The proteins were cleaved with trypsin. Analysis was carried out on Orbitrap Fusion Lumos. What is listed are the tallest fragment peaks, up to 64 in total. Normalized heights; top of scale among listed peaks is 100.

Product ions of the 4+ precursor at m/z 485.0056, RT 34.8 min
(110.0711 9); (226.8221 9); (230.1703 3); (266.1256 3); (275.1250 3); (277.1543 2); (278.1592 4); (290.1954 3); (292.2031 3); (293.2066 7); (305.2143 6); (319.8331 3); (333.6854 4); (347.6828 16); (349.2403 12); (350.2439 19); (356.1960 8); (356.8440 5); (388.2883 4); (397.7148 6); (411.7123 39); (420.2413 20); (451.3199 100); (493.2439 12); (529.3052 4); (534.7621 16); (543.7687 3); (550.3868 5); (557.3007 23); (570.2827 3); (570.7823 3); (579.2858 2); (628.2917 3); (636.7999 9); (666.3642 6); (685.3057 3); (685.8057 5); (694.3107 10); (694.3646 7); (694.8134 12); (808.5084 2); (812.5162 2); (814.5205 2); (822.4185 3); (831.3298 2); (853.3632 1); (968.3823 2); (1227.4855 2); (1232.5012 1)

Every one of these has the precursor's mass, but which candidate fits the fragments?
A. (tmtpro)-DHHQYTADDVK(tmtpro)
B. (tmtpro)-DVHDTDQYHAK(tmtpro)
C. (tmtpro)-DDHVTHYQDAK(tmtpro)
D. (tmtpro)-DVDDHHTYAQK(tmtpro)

Candidate A. In terms of matched b and y ions, the counts are 13 for A, 2 for B, 2 for C and 3 for D.

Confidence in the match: high
Fragment ions: y1 at 451.3199 | y2 at 550.3868 | b1 at 420.2413 | b2 at 557.3007 | b3 at 694.3646 | b3++ at 347.6828 | b4 at 822.4185 | b4++ at 411.7123 | b5++ at 493.2439 | b6++ at 543.7687 | b7++ at 579.2858 | b8++ at 636.7999 | b9++ at 694.3107 | b6-H2O++ at 534.7621 | b7-H2O++ at 570.2827 | b8-NH3++ at 628.2917 | b9-H2O++ at 685.3057 | b9-NH3++ at 685.8057 | a2 at 529.3052 | a3 at 666.3642 | internal-HQ at 266.1256 | internal-HH at 275.1250 | Imm-H at 110.0711 | cleaved tag at 305.2143 | b7-H2O++ isotope at 570.7823 | b9++ isotope at 694.8134